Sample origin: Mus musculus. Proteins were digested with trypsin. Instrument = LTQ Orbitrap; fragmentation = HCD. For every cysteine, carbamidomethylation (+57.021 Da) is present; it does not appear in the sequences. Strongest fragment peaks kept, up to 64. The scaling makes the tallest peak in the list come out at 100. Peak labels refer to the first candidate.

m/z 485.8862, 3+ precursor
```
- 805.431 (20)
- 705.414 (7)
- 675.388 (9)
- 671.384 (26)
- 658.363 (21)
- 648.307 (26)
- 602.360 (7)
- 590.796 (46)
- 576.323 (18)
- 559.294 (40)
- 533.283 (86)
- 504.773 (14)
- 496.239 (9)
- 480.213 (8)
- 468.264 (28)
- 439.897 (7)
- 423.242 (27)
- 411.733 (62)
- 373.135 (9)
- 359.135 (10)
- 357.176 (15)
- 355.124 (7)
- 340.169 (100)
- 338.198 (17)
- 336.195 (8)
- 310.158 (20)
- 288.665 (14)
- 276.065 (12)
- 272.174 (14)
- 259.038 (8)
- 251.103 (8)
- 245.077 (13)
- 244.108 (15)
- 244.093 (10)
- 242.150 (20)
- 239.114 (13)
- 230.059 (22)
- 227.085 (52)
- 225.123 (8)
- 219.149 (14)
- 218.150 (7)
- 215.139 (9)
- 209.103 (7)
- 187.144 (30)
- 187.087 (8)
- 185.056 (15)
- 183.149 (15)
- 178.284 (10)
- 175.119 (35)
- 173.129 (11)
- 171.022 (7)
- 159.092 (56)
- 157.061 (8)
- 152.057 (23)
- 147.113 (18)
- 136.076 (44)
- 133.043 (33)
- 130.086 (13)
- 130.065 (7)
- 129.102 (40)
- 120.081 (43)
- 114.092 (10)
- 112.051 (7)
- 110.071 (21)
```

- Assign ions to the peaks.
  120.08: immonium F
133.04: a1
159.09: immonium W
175.12: y1
244.11: internal-GW
276.07: b2
288.67: y5++
338.20: y6++
359.14: internal-DGW
411.73: y7++
480.21: precursor-NH3+++
504.77: y8++
533.28: y9++
559.29: y5-NH3
576.32: y5
590.80: y10++
648.31: y11++
658.36: y6-NH3
675.39: y6
805.43: y7-NH3

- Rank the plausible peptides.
  1) CDDGWFVGTSRR, 99%